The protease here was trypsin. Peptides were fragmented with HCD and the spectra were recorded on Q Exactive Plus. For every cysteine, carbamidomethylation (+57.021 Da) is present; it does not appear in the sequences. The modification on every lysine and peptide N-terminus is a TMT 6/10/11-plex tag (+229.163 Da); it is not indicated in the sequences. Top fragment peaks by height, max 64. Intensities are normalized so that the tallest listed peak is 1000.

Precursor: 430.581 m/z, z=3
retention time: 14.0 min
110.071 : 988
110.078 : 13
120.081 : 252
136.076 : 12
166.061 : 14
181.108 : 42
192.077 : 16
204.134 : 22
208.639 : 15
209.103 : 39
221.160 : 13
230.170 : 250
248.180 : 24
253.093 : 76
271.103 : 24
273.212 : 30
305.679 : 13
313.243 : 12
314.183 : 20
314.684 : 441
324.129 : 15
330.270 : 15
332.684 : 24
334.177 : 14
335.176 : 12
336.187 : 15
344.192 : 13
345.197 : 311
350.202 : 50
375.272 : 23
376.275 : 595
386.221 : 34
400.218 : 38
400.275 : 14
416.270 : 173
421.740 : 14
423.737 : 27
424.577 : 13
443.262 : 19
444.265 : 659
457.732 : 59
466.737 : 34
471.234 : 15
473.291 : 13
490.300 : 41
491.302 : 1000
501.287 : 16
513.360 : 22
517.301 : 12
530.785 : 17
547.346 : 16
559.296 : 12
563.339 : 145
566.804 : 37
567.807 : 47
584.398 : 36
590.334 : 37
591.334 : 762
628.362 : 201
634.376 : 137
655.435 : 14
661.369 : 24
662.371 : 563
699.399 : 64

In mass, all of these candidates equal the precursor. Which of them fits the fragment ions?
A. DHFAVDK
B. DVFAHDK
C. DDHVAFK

DVFAHDK, candidate B. Number of matched b and y ions: 5 for A, 13 for B and 3 for C.

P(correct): 99%
Fragment matches: {"110.071": "H immonium", "120.081": "F immonium", "181.108": "int(AH-CO)", "209.103": "int(AH)", "230.170": "cleaved tag", "253.093": "int(HD)", "305.679": "y3-H2O 2+", "314.684": "y3 2+", "324.129": "int(AHD)", "345.197": "b1", "350.202": "y4 2+", "376.275": "y1", "400.218": "b5 2+", "416.270": "a2", "423.737": "y5 2+", "424.577": "precursor-H2O 3+", "444.265": "b2", "457.732": "b6 2+", "473.291": "y2-H2O", "491.302": "y2", "563.339": "a3", "591.334": "b3", "628.362": "y3", "634.376": "a4", "662.371": "b4", "699.399": "y4"}